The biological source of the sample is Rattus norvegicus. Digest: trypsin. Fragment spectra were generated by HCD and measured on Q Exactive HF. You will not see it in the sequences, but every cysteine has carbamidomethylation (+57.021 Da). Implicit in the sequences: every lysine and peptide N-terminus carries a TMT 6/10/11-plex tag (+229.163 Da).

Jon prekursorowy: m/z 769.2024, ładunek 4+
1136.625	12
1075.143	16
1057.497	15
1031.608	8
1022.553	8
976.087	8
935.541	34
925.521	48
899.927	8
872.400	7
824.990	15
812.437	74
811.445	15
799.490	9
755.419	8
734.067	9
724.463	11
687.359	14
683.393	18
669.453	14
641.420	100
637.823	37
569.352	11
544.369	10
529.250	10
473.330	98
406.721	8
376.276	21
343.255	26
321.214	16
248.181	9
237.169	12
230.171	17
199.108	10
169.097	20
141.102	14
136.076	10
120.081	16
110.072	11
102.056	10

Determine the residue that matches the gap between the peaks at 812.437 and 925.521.
Subtraction gives 113.084, which matches the residue mass of leucine or isoleucine (L/I) (113.084).

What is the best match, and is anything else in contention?
IPENEIPTPAKPVTDLTSAPAPK - 0.99

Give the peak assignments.
Imm-E (102.056); internal-PA-CO (141.102); internal-PA (169.097); internal-PT (199.108); tag ion (230.171); y2++ (237.169); y4++ (321.214); b1+ (343.255); y1+ (376.276); y2+ (473.330); y3+ (544.369); b3+ (569.352); y4+ (641.420); b4+ (683.393); internal-PTPAK (724.463); y6+ (799.490); b5+ (812.437); b11++ (824.990); b6+ (925.521); y15++ (976.087); y17++ (1075.143)

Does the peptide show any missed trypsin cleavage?
Count: 0.

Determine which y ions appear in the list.
y1, y2, y3, y4, y6, y15 and y17.